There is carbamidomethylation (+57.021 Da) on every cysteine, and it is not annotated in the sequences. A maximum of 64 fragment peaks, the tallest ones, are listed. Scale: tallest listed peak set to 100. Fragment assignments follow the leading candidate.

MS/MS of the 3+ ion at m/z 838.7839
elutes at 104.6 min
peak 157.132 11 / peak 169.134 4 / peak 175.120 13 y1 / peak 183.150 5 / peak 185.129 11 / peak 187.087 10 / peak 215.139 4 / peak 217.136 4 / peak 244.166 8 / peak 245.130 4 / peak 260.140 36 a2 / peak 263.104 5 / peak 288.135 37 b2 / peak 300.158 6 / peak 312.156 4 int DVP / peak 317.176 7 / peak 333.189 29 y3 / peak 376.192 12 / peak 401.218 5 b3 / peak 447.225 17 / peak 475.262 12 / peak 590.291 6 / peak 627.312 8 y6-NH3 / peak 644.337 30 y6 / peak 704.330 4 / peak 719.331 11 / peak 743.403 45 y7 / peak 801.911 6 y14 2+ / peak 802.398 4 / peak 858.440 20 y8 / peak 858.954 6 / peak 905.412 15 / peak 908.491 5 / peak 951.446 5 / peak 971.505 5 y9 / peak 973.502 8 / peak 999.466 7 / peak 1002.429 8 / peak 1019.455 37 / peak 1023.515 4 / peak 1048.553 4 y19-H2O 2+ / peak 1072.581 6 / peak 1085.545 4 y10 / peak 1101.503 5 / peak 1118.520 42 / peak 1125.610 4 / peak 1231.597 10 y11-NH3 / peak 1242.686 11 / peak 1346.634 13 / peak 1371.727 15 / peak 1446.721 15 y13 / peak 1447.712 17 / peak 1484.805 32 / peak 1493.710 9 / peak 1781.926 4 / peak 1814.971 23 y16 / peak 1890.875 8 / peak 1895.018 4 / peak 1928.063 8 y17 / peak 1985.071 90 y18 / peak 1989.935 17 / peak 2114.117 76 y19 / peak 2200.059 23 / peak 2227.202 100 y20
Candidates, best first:
#1 TWLEGLVLRPTYNLDVPVDSAR - high, 99%
Mods: none; Monoisotopic mass: 2513.3278 Da; Precursor error: +0.8 ppm; Bond coverage: 14 of 21; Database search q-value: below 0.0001; Source protein: 26S proteasome non-ATPase regulatory subunit 2 (g.27577, A0A1B6ETC8); Stretches of unproven order: T1-W2, V7-L8, P10-Y12, P17-D19, S20-A21
Likely also present: AIFDIVNWEDVSNR (2+), giving 185.13 b2 | 376.19 y3 | 447.23 b4 | 475.26 y4 | 590.29 y5 | 719.33 y6 | 905.41 y7 | 1019.46 y8 | 1118.52 y9 | 1346.63 y11

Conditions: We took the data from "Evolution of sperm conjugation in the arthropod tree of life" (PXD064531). Recorded for this sample: organism: Cuerna striata; material: spermatostyles (pooled from several males); extract: SDS-PAGE gel slice, in-gel tryptic digest; fraction: gel slice 2. Digestion enzyme: trypsin. Instrument: Orbitrap Fusion Lumos.